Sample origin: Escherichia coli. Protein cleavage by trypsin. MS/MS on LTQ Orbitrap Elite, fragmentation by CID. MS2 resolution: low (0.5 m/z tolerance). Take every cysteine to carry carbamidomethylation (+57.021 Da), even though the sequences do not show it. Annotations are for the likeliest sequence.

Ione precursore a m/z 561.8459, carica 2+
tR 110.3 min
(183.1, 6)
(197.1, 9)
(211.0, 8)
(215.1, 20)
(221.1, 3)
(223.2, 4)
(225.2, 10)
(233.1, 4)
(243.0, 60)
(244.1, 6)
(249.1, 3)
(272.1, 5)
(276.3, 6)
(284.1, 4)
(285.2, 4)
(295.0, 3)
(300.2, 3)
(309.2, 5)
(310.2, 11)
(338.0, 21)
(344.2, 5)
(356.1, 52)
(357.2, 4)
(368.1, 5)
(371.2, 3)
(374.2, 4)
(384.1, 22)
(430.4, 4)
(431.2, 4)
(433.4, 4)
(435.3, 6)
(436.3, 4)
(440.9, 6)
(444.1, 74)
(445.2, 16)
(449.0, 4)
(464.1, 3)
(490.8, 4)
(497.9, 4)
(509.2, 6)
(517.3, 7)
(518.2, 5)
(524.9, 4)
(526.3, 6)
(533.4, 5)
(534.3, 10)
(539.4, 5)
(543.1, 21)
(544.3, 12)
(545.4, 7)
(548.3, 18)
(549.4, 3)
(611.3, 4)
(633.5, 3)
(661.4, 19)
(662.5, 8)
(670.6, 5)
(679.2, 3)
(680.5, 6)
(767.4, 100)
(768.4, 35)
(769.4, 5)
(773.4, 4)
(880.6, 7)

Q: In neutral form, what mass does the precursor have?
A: That works out to 1121.677 Da: (m/z − 1.00728) × 2.

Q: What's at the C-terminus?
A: That is lysine (K).

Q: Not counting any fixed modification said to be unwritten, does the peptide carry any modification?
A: The answer is no.

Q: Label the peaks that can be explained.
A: y4 at 444.1; y7 +PLI at 767.4; y7²⁺ at 384.1; y8 +L at 880.6; b2 +EL at 243.0; b3 +L at 356.1; b6 +PLI at 679.2; b2-H2O at 225.2; b3-H2O at 338.0; b4-H2O at 435.3; b5-H2O at 548.3; b6-H2O at 661.4; a2 at 215.1; b3 M+1 at 357.2; y4 M+1 at 445.2; b5-H2O M+1 at 549.4; b6-H2O M+1 at 662.5; y7 M+1 at 768.4

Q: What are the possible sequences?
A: ELLPLIPAEK - secure, 99%

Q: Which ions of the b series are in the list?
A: b2, b3 and b6.

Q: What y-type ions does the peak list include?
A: y4, y7 and y8.

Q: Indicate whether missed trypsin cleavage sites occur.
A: None present.

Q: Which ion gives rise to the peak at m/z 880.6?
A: The peak at m/z 880.6 is the ion y8, which here means the last 8 residues (LPLIPAEK), charge 1+.